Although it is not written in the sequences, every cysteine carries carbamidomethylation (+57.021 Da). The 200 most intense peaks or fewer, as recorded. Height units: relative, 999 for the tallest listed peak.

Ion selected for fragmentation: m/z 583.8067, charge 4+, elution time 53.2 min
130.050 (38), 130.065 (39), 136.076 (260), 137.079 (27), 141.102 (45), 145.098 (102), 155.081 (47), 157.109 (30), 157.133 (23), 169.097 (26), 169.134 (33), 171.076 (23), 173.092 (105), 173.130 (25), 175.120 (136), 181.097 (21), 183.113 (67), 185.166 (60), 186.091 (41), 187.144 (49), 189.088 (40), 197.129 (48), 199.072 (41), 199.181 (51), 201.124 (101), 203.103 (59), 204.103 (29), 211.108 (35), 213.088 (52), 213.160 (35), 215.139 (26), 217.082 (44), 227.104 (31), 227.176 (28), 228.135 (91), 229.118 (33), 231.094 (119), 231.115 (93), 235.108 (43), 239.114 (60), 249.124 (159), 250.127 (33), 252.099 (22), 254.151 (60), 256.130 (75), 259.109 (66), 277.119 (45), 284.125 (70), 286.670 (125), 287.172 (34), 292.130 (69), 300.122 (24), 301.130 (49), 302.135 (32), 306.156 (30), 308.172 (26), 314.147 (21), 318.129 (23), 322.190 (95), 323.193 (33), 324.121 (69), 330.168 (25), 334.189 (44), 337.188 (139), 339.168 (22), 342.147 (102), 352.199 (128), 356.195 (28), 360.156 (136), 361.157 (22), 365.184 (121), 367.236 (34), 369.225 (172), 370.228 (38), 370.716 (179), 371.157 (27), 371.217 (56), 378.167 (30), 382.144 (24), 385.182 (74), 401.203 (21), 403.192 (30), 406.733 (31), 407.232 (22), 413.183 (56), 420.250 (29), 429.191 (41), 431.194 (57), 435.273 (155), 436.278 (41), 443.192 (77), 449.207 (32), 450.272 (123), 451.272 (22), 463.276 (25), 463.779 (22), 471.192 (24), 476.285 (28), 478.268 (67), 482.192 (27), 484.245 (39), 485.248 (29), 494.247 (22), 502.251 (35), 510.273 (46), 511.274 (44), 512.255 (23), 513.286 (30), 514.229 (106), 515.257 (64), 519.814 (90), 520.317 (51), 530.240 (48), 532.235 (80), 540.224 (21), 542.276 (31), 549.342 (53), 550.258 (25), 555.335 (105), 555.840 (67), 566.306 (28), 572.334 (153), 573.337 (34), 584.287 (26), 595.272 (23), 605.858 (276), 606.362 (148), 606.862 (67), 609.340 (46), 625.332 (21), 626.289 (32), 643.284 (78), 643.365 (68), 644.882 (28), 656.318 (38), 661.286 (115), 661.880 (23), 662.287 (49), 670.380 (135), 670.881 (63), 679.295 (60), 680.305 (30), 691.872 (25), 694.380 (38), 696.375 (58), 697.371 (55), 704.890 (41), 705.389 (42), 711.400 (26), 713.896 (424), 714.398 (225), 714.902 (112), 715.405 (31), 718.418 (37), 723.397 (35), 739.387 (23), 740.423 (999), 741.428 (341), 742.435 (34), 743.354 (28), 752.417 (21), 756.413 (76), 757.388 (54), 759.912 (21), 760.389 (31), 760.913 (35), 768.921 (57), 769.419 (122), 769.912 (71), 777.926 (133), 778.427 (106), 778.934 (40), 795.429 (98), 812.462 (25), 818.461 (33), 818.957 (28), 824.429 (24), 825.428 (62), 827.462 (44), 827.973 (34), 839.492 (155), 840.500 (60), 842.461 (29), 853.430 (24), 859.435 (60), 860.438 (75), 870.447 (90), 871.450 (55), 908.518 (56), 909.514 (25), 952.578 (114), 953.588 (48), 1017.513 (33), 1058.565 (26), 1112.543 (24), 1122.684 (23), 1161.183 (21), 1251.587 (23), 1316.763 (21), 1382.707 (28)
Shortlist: {"EFTATEVQSETALLTWRPPR": "99%"}
PTMs: none
Theoretical neutral mass: 2331.1859 Da
Intensity explained: 33%
Backbone bonds with an ion: 15 of 19
Taxon: Mus musculus
Neutral mass: 2331.198 Da
Order not fixed by the main ion series: E1-F2, T15-R17
Fragment ions:
  713.896 y12++
  605.858 y10++
  714.398 y12++ 13C
  369.225 y3
  249.124 a2
  606.362 y10++ 13C
  175.120 y1
  360.156 b3-H2O
  670.380 y11++
  777.926 y13++
  352.199 y3-NH3
  769.419 y13-NH3++
  661.286 b6-H2O
  714.902 y12++ 13C2
  778.427 y13++ 13C
  555.335 y9++
  795.429 y6-NH3
  519.814 y8++
  284.125 int. ATE-H2O
  606.862 y10++ 13C2
  555.840 y9++ 13C
  259.109 b2-H2O
  670.881 y11++ 13C
  679.295 b6
  431.194 b4-H2O
  768.921 y13-H2O++
  908.518 y7-NH3
  520.317 y8++ 13C
  662.287 b6-H2O 13C
  277.119 b2
  827.462 y14++
  705.389 y12-NH3++
  704.890 y12-H2O++
  778.934 y13++ 13C2
  694.380 y5-NH3
  370.228 y3 13C
  818.461 y14-H2O++
  250.127 a2 13C
  449.207 b4
  302.135 int. ATE
  715.405 y12++ 13C3
  406.733 y6++
  157.109 y1-H2O
  680.305 b6 13C
  378.167 b3
  818.957 y14-H2O++ 13C
  330.168 int. TEV
  463.276 y7++
  812.462 y6
  909.514 y7-NH3 13C
  550.258 b5
  300.122 int. SET-H2O
  318.129 int. SET
  407.232 y6++ 13C
  463.779 y7++ 13C
  361.157 b3-H2O 13C
  401.203 int. ATEV

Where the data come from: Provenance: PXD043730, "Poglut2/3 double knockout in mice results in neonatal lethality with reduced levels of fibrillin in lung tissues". The origin of the sample is Mus musculus. Digestion: trypsin. The spectra come from Q Exactive, and fragmentation was by HCD.